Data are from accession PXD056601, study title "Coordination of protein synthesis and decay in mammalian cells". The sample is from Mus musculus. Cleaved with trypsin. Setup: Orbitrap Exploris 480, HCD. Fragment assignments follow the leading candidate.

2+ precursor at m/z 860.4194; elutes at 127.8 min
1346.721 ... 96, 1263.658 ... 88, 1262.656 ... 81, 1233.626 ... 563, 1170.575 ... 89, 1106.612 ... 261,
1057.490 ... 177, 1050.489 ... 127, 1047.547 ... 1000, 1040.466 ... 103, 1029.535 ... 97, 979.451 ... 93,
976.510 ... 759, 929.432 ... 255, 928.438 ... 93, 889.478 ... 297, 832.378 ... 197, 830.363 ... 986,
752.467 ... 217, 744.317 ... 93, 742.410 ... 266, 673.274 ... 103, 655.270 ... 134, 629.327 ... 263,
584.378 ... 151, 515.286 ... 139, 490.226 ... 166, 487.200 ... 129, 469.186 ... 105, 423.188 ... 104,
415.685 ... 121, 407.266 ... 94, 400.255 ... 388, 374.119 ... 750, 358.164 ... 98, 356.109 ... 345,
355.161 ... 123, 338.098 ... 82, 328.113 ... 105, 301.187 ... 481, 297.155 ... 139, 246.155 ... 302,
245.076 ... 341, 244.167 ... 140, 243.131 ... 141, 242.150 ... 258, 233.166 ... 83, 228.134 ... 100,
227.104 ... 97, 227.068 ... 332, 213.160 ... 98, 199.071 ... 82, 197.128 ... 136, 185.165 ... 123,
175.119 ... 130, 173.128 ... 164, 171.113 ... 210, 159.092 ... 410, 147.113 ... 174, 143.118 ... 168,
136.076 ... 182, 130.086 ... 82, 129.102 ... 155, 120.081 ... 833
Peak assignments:
147.113  y1 +K
244.167  y2 +P
301.187  y3 +G
400.255  y4 +V
515.286  y5 +D
629.327  y6 +N
742.410  y7 +L
889.478  y8 +F
976.510  y9 +S
1047.547  y10 +A
1233.626  y11 +W
1346.721  y12 +L
245.076  b2 +ED
374.119  b3 +E
487.200  b4 +L
744.317  b6 +WA
129.102  y1-H2O
130.086  y1-NH3
1029.535  y10-H2O
227.068  b2-H2O
356.109  b3-H2O
655.270  b5-H2O
228.134  internal LN
358.164  internal DEL
120.081  imm. F
159.092  imm. W
Candidates:
1) EDELWASFLNDVGPK (strong, 90%)
Modified residues: none; Elemental formula: C78H114N18O26; Monoisotopic mass: 1718.8152 Da; Share of listed intensity explained: 58%; Bonds covered: 13 of 14; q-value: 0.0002; Protein match: Craniofacial development protein 1 (Cfdp1, O88271); Residues: 106-120; Measured neutral mass: 1718.824 Da
Likely co-fragmented peptide: VLPAQATEYAFAFIQVPQDEDAR/3 at m/z 860.43, with y1 175.119, b2 213.160, y2 246.155, y4 490.226, y7 830.363, y8 929.432, y9 1057.490, y10 1170.575